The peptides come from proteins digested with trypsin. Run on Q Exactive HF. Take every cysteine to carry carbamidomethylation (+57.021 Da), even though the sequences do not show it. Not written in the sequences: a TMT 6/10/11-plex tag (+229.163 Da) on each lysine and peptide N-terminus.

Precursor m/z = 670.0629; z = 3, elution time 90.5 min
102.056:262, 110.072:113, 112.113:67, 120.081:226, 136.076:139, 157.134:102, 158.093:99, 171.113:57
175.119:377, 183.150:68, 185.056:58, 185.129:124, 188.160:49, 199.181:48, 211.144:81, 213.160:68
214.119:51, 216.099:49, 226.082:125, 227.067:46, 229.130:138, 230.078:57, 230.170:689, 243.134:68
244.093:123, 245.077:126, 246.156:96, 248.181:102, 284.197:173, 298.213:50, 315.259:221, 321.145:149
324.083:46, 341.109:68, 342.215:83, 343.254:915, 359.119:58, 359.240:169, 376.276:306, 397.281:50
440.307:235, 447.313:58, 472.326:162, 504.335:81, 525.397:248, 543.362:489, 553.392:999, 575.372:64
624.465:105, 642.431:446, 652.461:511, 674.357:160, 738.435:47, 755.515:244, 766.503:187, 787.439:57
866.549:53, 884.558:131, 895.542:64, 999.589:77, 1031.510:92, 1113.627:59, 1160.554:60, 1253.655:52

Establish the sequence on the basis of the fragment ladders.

Precursor (3+) at m/z 670.0629: neutral mass 2007.167 Da.

y ladder from the C-terminus, baseline water + proton = 19.018:
y1 175.119: +156.101 = R
y2 246.156: +71.037 = A
y3 359.240: +113.084 = L/I
y4 472.326: +113.086 = L/I
y5 543.362: +71.036 = A
y6 642.431: +99.069 = V
y7 755.515: +113.084 = L/I
y8 884.558: +129.043 = E
y9 999.589: +115.031 = D
y10 1113.627: +114.038 = N
Subtract the last y ion from the whole peptide (MH+): 894.55 = a gap of unknown composition

b-ion ladder, read starting at the N-terminus, from a single proton (1.007):
b1 343.254: +342.247 = L/I with the terminal +229.16
b2 440.307: +97.053 = P
b3 553.392: +113.085 = L/I
b4 652.461: +99.069 = V
b5 766.503: +114.042 = N
b6 895.542: +129.039 = E
b? 1253.655: +358.113 = a gap of unknown composition

The match is the peptide LPIVNENDELVAIIAR. Its calculated mass is 2007.157 Da. These steps cannot tell L from I.

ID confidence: confident
Annotated peaks: 102.056 is E immonium, 157.134 is int AI-CO, 158.093 is y(1)-NH3, 171.113 is int VA, 175.119 is y(1), 183.150 is int PI-CO, 185.129 is int AI, 211.144 is int PI, 213.160 is int IV, 214.119 is int VN, 216.099 is int NE-CO, 226.082 is int NE-H2O, 227.067 is int DE-H2O, 229.130 is y(2)-NH3, 230.078 is int ND, 230.170 is tag ion, 243.134 is int EL, 244.093 is int NE, 245.077 is int DE, 246.156 is y(2), 284.197 is int LVA, 298.213 is int AII, 315.259 is a(1), 341.109 is int END-H2O, 342.215 is y(3)-NH3, 343.254 is b(1), 359.119 is int END, 359.240 is y(3), 397.281 is int LVAI, 440.307 is b(2), 472.326 is y(4), 525.397 is a(3), 543.362 is y(5), 553.392 is b(3), 624.465 is a(4), 642.431 is y(6), 652.461 is b(4), 755.515 is y(7), 766.503 is b(5), 866.549 is y(8)-H2O, 884.558 is y(8), 895.542 is b(6), 999.589 is y(9), 1113.627 is y(10), 1253.655 is b(9)